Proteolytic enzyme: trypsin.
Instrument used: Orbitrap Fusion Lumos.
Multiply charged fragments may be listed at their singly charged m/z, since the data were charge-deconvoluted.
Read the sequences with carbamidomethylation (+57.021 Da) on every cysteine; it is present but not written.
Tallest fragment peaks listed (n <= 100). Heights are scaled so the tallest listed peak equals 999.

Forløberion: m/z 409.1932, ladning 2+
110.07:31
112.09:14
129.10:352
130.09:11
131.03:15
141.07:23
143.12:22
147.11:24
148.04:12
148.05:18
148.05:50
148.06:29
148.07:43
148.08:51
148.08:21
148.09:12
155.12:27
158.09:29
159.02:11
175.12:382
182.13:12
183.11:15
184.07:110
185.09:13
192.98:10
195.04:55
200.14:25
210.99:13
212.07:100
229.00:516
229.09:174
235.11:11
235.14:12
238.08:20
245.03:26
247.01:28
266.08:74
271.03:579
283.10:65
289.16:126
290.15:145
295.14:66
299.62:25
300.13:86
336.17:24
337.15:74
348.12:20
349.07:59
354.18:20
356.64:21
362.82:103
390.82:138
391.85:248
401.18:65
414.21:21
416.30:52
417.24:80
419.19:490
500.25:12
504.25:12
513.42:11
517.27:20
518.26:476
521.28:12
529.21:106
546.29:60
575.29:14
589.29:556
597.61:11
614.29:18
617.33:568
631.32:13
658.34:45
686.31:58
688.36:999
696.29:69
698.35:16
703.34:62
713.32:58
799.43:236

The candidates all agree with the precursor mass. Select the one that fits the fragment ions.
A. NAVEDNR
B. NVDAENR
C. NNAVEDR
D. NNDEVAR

Select C (NNAVEDR).

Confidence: very high, 99%
Peak identities: 589.29 is y5, 419.19 is y3, 518.26 is y4, 175.12 is y1, 229.09 is b2, 290.15 is y2, 212.07 is b2-NH3, 300.13 is b3, 401.18 is y3-H2O, 283.10 is b3-NH3, 703.34 is y6, 686.31 is y6-NH3, 158.09 is y1-NH3, 112.09 is Imm-R-NH3, 500.25 is y4-H2O